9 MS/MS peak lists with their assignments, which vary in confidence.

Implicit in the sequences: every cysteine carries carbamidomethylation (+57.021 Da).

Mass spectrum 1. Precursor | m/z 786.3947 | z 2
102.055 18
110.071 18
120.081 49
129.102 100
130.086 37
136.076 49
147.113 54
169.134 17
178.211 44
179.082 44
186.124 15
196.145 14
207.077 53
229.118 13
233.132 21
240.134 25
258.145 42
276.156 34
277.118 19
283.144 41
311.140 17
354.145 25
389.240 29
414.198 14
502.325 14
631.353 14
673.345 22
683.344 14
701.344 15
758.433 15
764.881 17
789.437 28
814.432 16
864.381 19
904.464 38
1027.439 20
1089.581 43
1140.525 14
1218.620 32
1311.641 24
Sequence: (ac)-YFEGKDGTEIIEK selected as M+1 90%
Elemental formula: C71H107N15O25
Ion assignments:
102.055 18 imm(E)
110.071 18 ?
120.081 49 imm(F)
129.102 100 y1-H2O
130.086 37 y1-NH3
136.076 49 imm(Y)
147.113 54 y1
169.134 17 ?
178.211 44 ?
179.082 44 ?
186.124 15 GK internal
196.145 14 ?
207.077 53 ?
229.118 13 ?
233.132 21 ?
240.134 25 ?
258.145 42 y2-H2O
276.156 34 y2
277.118 19 FE internal
283.144 41 ?
311.140 17 ?
354.145 25 ?
389.240 29 y3
414.198 14 ?
502.325 14 y4
631.353 14 ?
673.345 22 ?
683.344 14 y12^2+
701.344 15 ?
758.433 15 ?
764.881 17 ?
789.437 28 y7
814.432 16 ?
864.381 19 ?
904.464 38 y8
1027.439 20 ?
1089.581 43 y10
1140.525 14 ?
1218.620 32 y11
1311.641 24 ?

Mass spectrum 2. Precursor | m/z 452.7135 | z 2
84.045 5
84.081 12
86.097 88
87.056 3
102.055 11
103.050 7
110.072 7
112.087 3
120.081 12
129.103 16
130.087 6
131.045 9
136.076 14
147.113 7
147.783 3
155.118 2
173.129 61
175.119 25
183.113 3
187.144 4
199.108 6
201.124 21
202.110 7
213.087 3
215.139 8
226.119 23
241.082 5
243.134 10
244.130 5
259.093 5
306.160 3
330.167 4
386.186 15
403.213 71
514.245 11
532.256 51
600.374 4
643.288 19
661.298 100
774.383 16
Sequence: (ac)-SLEEPMR selected as M+1 90%
Elemental formula: C37H62N10O14S
Ion assignments:
84.045 5 imm(E-H2O)
84.081 12 ?
86.097 88 imm(L/I)
87.056 3 ?
102.055 11 a1
103.050 7 ?
110.072 7 ?
112.087 3 imm(R-NH3)
120.081 12 ?
129.103 16 ?
130.087 6 ?
131.045 9 ?
136.076 14 ?
147.113 7 ?
147.783 3 ?
155.118 2 ?
173.129 61 ?
175.119 25 y1
183.113 3 ?
187.144 4 ?
199.108 6 ?
201.124 21 ?
202.110 7 ?
213.087 3 ?
215.139 8 a2
226.119 23 ?
241.082 5 EE-H2O internal
243.134 10 b2
244.130 5 ?
259.093 5 EE internal
306.160 3 y2
330.167 4 ?
386.186 15 y3-NH3
403.213 71 y3
514.245 11 y4-H2O
532.256 51 y4
600.374 4 ?
643.288 19 y5-H2O
661.298 100 y5
774.383 16 y6

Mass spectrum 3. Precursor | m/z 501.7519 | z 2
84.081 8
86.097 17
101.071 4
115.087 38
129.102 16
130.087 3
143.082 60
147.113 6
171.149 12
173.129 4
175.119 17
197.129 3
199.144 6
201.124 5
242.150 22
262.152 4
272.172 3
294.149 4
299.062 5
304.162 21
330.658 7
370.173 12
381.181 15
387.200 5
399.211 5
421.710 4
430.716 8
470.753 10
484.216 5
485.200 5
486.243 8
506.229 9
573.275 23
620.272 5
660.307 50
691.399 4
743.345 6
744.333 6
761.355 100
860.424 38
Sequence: (ac)-VVTSSSHSR selected as M+1 90%
Elemental formula: C40H68N14O16
Ion assignments:
84.081 8 ?
86.097 17 ?
101.071 4 ?
115.087 38 ?
129.102 16 ?
130.087 3 ?
143.082 60 ?
147.113 6 ?
171.149 12 ?
173.129 4 VT-CO internal
175.119 17 y1
197.129 3 ?
199.144 6 ?
201.124 5 VT internal
242.150 22 ?
262.152 4 y2
272.172 3 ?
294.149 4 ?
299.062 5 ?
304.162 21 ?
330.658 7 y6^2+
370.173 12 ?
381.181 15 y7^2+
387.200 5 ?
399.211 5 y3
421.710 4 y8-H2O^2+
430.716 8 y8^2+
470.753 10 ?
484.216 5 ?
485.200 5 ?
486.243 8 y4
506.229 9 ?
573.275 23 y5
620.272 5 ?
660.307 50 y6
691.399 4 ?
743.345 6 y7-H2O
744.333 6 y7-NH3
761.355 100 y7
860.424 38 y8

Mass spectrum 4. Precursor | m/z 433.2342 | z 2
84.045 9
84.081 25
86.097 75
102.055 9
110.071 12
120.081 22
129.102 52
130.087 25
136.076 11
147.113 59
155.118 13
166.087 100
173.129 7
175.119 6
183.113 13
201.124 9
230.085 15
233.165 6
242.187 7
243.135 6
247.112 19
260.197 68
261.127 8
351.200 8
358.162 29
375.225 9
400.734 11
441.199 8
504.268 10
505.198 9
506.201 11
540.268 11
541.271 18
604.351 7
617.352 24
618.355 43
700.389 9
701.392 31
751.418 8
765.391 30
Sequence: VM(ox)LEDIK selected as M+2 99%
Elemental formula: C37H66N8O13S
Ion assignments:
84.045 9 imm(E-H2O)
84.081 25 imm(K-NH3)
86.097 75 imm(L/I)
102.055 9 imm(E)
110.071 12 ?
120.081 22 ?
129.102 52 y1-H2O
130.087 25 y1-NH3
136.076 11 ?
147.113 59 y1
155.118 13 ?
166.087 100 ?
173.129 7 ?
175.119 6 ?
183.113 13 b2-CH4SO
201.124 9 ?
230.085 15 ?
233.165 6 ?
242.187 7 y2-H2O
243.135 6 ?
247.112 19 b2
260.197 68 y2
261.127 8 ?
351.200 8 ?
358.162 29 LED internal
375.225 9 y3
400.734 11 ?
441.199 8 ?
504.268 10 y4
505.198 9 M(ox)LED internal
506.201 11 M(ox)LED internal 13C
540.268 11 b5-CH4SO
541.271 18 b5-CH4SO 13C
604.351 7 ?
617.352 24 y5
618.355 43 y5 13C
700.389 9 y6-CH4SO
701.392 31 y6-CH4SO 13C
751.418 8 ?
765.391 30 ?

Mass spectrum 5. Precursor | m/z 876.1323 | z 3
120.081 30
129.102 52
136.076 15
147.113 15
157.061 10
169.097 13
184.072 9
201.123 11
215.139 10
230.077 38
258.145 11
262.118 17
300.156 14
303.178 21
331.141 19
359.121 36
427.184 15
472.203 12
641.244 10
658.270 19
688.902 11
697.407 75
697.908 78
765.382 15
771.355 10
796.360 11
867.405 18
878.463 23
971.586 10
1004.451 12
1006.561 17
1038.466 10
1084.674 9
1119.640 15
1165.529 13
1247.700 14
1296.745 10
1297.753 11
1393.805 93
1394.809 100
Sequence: unassigned

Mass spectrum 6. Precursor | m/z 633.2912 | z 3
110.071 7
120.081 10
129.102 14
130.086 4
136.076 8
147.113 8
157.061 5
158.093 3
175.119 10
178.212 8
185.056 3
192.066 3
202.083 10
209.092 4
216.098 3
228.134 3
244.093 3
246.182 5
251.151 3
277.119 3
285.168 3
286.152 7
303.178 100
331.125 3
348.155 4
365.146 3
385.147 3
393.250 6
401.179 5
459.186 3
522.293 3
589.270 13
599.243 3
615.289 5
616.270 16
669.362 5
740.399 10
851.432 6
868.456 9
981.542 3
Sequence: SNYEQM(ox)M(ox)IQAFEFVK selected as M+1 99%
Elemental formula: C84H125N19O27S2
Ion assignments:
110.071 7 ?
120.081 10 imm(F)
129.102 14 y1-H2O
130.086 4 y1-NH3
136.076 8 imm(Y)
147.113 8 y1
157.061 5 ?
158.093 3 ?
175.119 10 ?
178.212 8 ?
185.056 3 b2-NH3
192.066 3 ?
202.083 10 b2
209.092 4 ?
216.098 3 ?
228.134 3 ?
244.093 3 ?
246.182 5 y2
251.151 3 ?
277.119 3 ?
285.168 3 ?
286.152 7 ?
303.178 100 ?
331.125 3 ?
348.155 4 AFE internal
365.146 3 b3
385.147 3 ?
393.250 6 y3
401.179 5 ?
459.186 3 ?
522.293 3 y4
589.270 13 ?
599.243 3 ?
615.289 5 ?
616.270 16 ?
669.362 5 y5
740.399 10 y6
851.432 6 y7-NH3
868.456 9 y7
981.542 3 y8

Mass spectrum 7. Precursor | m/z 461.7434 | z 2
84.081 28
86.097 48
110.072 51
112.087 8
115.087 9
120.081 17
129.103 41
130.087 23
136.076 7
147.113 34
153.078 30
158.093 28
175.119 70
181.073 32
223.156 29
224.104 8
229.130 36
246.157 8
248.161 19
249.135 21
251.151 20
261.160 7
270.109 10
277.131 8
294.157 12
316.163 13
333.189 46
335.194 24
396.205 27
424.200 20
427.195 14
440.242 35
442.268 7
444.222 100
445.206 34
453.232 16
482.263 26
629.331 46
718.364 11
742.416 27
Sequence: (ac)-HIFFSTK selected as M+1 90%
Elemental formula: C45H64N10O11
Ion assignments:
84.081 28 imm(K-NH3)
86.097 48 imm(L/I)
110.072 51 imm(H)
112.087 8 ?
115.087 9 ?
120.081 17 imm(F)
129.103 41 y1-H2O
130.087 23 y1-NH3
136.076 7 ?
147.113 34 y1
153.078 30 ?
158.093 28 ?
175.119 70 ?
181.073 32 ?
223.156 29 ?
224.104 8 ?
229.130 36 ?
246.157 8 ?
248.161 19 y2
249.135 21 ?
251.151 20 ?
261.160 7 ?
270.109 10 ?
277.131 8 ?
294.157 12 b4^2+
316.163 13 ?
333.189 46 ?
335.194 24 y3
396.205 27 ?
424.200 20 ?
427.195 14 ?
440.242 35 ?
442.268 7 ?
444.222 100 ?
445.206 34 ?
453.232 16 ?
482.263 26 y4
629.331 46 y5
718.364 11 ?
742.416 27 y6

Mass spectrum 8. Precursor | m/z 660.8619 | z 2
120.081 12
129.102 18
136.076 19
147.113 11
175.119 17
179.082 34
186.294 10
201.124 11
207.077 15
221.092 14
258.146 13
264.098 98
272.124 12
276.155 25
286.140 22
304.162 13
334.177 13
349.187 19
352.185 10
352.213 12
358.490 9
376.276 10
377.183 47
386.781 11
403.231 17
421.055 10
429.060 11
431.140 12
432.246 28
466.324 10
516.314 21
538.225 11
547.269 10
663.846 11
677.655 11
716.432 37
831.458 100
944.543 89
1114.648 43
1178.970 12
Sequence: (ac)-YGLIDSILVRE selected as M+1 90%
Elemental formula: C60H98N14O19
Ion assignments:
120.081 12 ?
129.102 18 ?
136.076 19 imm(Y)
147.113 11 ?
175.119 17 ?
179.082 34 ?
186.294 10 ?
201.124 11 ?
207.077 15 ?
221.092 14 ?
258.146 13 ?
264.098 98 ?
272.124 12 ?
276.155 25 ?
286.140 22 ?
304.162 13 y2
334.177 13 ?
349.187 19 ?
352.185 10 ?
352.213 12 ?
358.490 9 ?
376.276 10 ?
377.183 47 ?
386.781 11 ?
403.231 17 y3
421.055 10 ?
429.060 11 ?
431.140 12 ?
432.246 28 ?
466.324 10 ?
516.314 21 y4
538.225 11 ?
547.269 10 ?
663.846 11 ?
677.655 11 ?
716.432 37 y6
831.458 100 y7
944.543 89 y8
1114.648 43 y10
1178.970 12 ?

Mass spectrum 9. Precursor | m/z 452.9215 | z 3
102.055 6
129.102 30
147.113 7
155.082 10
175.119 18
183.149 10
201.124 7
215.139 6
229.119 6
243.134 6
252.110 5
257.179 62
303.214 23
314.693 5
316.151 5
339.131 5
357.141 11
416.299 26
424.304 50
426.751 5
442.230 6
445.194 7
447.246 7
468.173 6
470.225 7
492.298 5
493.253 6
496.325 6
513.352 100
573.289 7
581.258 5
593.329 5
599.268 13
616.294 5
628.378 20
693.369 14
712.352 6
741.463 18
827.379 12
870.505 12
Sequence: unidentified

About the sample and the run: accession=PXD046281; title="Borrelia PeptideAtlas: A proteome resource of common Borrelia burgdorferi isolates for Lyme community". Taxon: Borreliella burgdorferi. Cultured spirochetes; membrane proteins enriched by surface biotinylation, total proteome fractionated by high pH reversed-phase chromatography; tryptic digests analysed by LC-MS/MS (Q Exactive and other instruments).